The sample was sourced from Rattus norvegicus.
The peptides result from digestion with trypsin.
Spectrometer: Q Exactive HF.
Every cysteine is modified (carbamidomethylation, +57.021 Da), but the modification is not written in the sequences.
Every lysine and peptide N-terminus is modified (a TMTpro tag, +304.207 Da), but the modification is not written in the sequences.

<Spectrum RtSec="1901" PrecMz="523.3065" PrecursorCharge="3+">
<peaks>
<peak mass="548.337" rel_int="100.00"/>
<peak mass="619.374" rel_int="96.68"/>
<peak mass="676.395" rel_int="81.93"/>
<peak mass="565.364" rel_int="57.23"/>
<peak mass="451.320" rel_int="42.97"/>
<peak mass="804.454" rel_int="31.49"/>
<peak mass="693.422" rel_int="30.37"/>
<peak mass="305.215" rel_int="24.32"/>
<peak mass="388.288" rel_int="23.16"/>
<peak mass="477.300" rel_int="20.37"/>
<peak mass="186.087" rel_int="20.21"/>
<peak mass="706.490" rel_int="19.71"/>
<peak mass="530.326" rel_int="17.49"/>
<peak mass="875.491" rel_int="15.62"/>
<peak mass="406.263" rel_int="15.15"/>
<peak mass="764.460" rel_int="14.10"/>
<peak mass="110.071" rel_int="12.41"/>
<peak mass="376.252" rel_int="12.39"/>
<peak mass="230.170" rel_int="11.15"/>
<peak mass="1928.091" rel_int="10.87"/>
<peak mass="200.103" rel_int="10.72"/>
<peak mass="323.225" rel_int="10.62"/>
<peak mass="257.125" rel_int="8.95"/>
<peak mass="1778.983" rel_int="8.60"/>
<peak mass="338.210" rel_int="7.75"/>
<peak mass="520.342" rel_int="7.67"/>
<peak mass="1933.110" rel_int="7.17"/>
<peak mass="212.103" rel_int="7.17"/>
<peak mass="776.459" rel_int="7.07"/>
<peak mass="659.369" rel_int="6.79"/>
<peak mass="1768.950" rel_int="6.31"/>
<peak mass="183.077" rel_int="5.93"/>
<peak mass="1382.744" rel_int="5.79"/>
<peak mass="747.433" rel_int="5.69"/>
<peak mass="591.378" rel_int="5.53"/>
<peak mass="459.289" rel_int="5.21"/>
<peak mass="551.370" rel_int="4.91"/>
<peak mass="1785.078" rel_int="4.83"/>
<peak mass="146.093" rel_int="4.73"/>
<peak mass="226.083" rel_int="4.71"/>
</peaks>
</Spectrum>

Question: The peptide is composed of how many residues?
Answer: The peptide has 10 residues.

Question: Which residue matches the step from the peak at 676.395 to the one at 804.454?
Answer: Gap of 128.059 observed, consistent with residue mass 128.059 for glutamine (Q).

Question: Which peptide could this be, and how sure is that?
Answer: ATAAGQAQNK (confidence 0.99)

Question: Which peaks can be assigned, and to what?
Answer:
- 451.320: y1
- 565.364: y2
- 693.422: y3
- 764.460: y4
- 376.252: b1
- 477.300: b2
- 548.337: b3
- 619.374: b4
- 676.395: b5
- 804.454: b6
- 875.491: b7
- 747.433: y4-NH3
- 459.289: b2-H2O
- 530.326: b3-H2O
- 520.342: a3
- 591.378: a4
- 776.459: a6
- 186.087: internal GQ
- 200.103: internal QA
- 257.125: internal AGQ
- 305.215: whole tag